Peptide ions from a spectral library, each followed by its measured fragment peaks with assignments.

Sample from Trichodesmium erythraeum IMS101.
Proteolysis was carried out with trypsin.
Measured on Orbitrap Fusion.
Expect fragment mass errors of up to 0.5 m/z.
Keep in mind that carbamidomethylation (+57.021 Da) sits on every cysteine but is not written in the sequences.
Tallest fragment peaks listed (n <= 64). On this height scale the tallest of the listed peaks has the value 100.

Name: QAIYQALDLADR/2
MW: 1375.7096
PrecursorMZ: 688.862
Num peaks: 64
136.04 43 Y immonium
154.07 12
155.07 16
159.04 10
172.07 24 a2
173.07 8
175.07 45 y1
182.08 27 b2-H2O
183.05 9
200.02 33 b2
200.99 9
219.16 10
230.03 7
249.12 8
268.08 9
287.11 8
292.09 15
295.12 20 b3-H2O
296.13 14
300.06 8
304.13 40
305.08 10
313.15 40 b3
361.09 11 y3
363.06 8
431.14 7
442.13 8
445.08 9
458.17 9 b4-H2O
459.15 10 b4-NH3
474.20 65 y4
475.20 18 y4 13C
476.21 8 b4
520.17 10
572.16 8 y5-NH3
589.21 30 y5
590.26 9 y5 13C
633.23 18
634.26 9
658.24 8 b6-NH3
665.28 8
679.81 11 precursor-H2O(2+)
680.27 8
702.27 38 y6
703.24 10 y6 13C
728.28 7
748.25 21
749.23 8
773.32 97 y7
774.33 26 y7 13C
793.37 10
819.32 11
859.34 7
883.36 10 y8-H2O
884.34 31 y8-NH3
885.35 15
901.34 44 y8
902.38 18 y8 13C
1003.38 7
1064.44 100 y9
1065.42 43 y9 13C
1177.50 41 y10
1178.47 22 y10 13C
1248.51 7 y11
Estimated probability: 99%